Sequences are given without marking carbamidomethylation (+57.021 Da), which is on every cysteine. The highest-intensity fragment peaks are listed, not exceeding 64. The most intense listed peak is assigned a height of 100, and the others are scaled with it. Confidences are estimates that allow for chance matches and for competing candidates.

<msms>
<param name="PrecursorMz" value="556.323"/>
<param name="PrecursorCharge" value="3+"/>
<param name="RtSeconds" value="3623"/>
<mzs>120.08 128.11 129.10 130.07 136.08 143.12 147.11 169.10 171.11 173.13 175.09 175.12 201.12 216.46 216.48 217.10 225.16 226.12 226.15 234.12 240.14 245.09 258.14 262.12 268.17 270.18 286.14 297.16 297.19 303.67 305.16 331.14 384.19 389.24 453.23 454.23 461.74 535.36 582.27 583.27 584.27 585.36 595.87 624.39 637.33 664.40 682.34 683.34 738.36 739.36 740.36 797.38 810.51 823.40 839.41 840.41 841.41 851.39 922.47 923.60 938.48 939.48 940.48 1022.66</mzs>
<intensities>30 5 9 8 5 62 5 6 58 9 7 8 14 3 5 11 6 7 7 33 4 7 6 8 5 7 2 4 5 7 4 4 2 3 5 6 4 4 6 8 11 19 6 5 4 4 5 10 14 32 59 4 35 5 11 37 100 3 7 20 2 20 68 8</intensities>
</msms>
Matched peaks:
ion	m/z
immonium F	120.08
y1-H2O	129.10
y1	147.11
internal AGP	226.12
a2	234.12
b2-NH3	245.09
y2-H2O	258.14
b2	262.12
internal PAV	268.17
internal AGPA	297.16
b3-H2O	331.14
y3	389.24
internal PKPVL	535.36
y5	585.36
y11++	595.87
y12++	624.39
internal PKPVLE	664.40
y7	810.51
y8	923.60
y9	1022.66
Best hit: NFSAGPAVLPKPVLEK (99%)
Elemental formula: C78H127N19O21; Matched intensity: 25%; From protein: Phosphoserine aminotransferase (serC, Q8DSV3); Residues: 5-20; Taxon: Streptococcus mutans; Peptide ends: one end was not made by the enzyme; Stretches of unproven order: N1-F2, S3-A4, P6-A7, P10-K11, P12-V13, L14-E15

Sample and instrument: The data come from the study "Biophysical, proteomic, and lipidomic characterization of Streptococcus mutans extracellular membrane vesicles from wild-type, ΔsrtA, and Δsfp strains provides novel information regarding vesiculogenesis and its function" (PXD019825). The sample was obtained from Streptococcus mutans serotype C. Sample details: material: cytoplasmic membrane; medium: Terleckyj defined medium; genotype: wild type. Protein cleavage by trypsin. Spectra from Q Exactive HF.